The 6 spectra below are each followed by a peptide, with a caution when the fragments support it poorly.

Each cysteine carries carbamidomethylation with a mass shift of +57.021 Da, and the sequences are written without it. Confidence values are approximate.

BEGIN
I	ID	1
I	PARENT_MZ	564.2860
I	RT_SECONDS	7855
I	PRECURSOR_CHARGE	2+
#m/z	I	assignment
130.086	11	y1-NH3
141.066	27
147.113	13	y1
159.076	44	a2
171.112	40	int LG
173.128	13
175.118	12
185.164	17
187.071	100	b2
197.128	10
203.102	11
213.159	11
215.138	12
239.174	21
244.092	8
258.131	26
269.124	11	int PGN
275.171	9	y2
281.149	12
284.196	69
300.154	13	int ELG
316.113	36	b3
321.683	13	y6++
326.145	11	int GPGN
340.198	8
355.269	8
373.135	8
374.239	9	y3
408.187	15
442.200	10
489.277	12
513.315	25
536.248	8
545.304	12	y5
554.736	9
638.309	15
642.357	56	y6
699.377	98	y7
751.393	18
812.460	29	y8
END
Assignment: GEELGPGNVQK
Probability correct: 0.99
Alternatives: nothing close

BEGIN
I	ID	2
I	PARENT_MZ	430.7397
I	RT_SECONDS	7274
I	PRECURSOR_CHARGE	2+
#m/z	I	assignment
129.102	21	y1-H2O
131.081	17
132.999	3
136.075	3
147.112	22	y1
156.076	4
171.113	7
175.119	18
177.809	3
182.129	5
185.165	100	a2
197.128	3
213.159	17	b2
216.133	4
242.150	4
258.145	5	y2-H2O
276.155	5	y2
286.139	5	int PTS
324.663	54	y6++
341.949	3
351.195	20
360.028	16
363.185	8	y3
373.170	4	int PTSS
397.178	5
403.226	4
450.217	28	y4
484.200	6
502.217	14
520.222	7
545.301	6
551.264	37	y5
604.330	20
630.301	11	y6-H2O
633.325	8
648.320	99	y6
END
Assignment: VIPTSSEK
Probability correct: 0.99
Alternatives: nothing close

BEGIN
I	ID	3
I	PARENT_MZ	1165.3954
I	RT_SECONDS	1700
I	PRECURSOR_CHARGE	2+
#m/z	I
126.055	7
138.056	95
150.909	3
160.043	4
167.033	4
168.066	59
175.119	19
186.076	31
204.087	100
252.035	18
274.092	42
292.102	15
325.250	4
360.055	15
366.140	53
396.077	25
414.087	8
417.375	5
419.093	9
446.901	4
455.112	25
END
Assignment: no confident match

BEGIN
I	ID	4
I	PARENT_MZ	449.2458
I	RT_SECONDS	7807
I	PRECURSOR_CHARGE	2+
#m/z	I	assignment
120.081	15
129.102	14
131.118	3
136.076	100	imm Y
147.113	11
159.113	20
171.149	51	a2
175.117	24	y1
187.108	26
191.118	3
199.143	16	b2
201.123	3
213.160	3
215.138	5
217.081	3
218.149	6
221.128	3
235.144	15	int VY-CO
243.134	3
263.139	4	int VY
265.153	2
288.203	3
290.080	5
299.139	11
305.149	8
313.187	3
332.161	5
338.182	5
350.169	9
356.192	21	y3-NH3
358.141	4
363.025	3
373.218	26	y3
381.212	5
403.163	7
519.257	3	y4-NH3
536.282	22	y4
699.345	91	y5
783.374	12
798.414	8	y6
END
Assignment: VVYYPTR
Probability correct: 0.90
Alternatives: nothing close

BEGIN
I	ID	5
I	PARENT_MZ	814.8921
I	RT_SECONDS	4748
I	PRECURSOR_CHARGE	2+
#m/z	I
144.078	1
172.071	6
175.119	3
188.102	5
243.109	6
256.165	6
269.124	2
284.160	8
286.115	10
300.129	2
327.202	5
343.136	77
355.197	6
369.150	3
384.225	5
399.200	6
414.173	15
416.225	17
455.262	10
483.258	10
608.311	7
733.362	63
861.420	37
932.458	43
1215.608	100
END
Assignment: not identified

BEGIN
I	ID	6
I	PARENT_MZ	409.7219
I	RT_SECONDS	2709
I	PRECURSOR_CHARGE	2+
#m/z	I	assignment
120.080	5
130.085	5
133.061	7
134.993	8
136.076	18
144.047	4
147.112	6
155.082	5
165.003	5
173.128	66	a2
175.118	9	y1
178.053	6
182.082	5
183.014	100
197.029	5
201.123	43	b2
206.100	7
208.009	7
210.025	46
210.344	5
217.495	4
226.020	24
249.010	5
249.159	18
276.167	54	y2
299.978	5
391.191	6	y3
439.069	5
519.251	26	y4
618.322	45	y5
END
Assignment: SLVQDTR
Probability correct: 0.85
Alternatives: nothing close

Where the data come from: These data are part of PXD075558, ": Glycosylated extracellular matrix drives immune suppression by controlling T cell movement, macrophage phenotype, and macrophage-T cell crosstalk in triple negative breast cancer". Source organism: Homo sapiens. Digestion protease: trypsin. For these measurements the instrument was Q Exactive.